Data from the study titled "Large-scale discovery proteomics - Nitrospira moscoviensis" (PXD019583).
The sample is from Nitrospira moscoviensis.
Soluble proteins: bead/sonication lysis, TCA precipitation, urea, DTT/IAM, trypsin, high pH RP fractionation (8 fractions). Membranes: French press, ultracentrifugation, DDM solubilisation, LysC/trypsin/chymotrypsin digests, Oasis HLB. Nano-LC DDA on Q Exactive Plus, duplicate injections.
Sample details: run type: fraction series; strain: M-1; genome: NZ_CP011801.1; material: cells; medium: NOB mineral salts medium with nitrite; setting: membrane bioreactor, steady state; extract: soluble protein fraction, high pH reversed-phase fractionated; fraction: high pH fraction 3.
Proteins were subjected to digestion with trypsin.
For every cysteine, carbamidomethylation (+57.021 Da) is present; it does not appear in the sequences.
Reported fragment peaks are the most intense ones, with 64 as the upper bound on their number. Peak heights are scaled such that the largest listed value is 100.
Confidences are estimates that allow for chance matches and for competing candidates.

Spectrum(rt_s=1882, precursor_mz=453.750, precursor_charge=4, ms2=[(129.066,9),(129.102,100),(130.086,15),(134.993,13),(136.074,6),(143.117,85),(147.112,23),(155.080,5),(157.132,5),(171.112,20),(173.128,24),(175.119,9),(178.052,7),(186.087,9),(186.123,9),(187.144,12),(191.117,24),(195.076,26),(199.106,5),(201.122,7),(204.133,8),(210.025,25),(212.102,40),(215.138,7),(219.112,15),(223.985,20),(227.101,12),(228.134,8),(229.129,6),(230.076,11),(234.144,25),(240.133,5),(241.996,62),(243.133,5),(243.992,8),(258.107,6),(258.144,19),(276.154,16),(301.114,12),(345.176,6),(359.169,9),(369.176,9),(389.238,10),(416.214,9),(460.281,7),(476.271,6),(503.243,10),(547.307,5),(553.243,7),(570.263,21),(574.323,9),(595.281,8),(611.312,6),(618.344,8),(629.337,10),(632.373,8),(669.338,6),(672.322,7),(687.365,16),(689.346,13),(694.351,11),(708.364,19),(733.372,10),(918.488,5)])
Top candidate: GLGAGAKPEIGKDAALESK (confidence 99%)
Calculated monoisotopic mass: 1810.9789 Da
Cleavages seen: 10 of 18
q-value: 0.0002
Precursor neutral mass: 1810.971 Da
Residues the ladder does not order: G1-L2, A4-K7, P8-I10, G11-K12, L16-E17
Labelled peaks: 147.11 is y1 +K | 234.14 is y2 +S | 476.27 is y4 +LE | 547.31 is y5 +A | 618.34 is y6 +A | 733.37 is y7 +D | 918.49 is y9 +GK | 629.34 is y12²⁺ +PEI | 171.11 is b2 +GL | 228.13 is b3 +G | 129.10 is y1-H2O | 130.09 is y1-NH3 | 345.18 is y3-H2O | 143.12 is a2 | 186.09 is internal GAG | 258.11 is internal DAA